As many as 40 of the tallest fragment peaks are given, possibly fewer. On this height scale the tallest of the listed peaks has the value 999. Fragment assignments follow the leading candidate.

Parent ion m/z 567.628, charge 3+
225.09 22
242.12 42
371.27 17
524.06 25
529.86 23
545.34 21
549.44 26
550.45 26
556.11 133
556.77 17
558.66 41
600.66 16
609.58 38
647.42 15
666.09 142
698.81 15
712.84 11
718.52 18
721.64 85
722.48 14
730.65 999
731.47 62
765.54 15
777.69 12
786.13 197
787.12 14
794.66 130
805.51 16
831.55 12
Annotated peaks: 831.55 is y7 | 545.34 is y9++ | 609.58 is y10++ | 666.09 is y11++ | 730.65 is y12++ | 794.66 is y13++ | 242.12 is b2 | 721.64 is y12-H2O++ | 225.09 is b2-NH3
Candidate: LQELQEELANEKEK, confident, 99%
Protein: Chaperone protein ClpB (clpB, Q99VB5)
Taxon: Staphylococcus aureus
Residues whose order the peaks leave open: L8-K14

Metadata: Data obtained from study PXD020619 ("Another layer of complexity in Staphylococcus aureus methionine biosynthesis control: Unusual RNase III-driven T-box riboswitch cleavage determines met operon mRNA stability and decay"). Material from Staphylococcus aureus subsp. aureus str. Newman was analysed. Protein digestion was performed with trypsin. Expect fragment mass errors of up to 0.5 m/z.